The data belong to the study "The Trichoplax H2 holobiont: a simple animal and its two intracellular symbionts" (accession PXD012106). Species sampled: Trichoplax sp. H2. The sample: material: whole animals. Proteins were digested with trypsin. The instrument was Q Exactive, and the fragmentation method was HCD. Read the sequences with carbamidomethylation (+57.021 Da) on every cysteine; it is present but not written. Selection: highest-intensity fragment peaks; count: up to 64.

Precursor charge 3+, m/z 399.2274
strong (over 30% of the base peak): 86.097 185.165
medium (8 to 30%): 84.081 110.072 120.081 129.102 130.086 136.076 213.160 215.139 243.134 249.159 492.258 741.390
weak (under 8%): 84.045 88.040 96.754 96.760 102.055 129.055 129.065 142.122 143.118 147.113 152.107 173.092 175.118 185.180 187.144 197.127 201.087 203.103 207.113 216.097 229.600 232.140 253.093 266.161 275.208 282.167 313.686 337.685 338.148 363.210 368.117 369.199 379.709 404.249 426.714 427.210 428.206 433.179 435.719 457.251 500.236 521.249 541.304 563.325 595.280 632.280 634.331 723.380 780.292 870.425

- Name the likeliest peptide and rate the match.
  LVIEAEHKEK
ID confidence: high, 98%
Close rivals: -

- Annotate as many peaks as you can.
  m/z 147.113: y1 +K
m/z 404.249: y3 +KE
m/z 541.304: y4 +H
m/z 741.390: y6 +AE
m/z 870.425: y7 +E
m/z 435.719: y7++
m/z 492.258: y8++ +I
m/z 213.160: b2 +LV
m/z 129.102: y1-H2O
m/z 130.086: y1-NH3
m/z 723.380: y6-H2O
m/z 426.714: y7-H2O++
m/z 427.210: y7-NH3++
m/z 185.165: a2
m/z 173.092: EA-CO internal
m/z 201.087: EA internal
m/z 215.139: IE-CO internal
m/z 243.134: IE internal
m/z 266.161: HK internal
m/z 338.148: AEH internal
m/z 84.045: immonium E-H2O
m/z 84.081: immonium K-NH3
m/z 86.097: immonium L/I
m/z 102.055: immonium E
m/z 110.072: immonium H

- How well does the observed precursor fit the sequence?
  Calc. m/z 399.2276, error -0.4 ppm.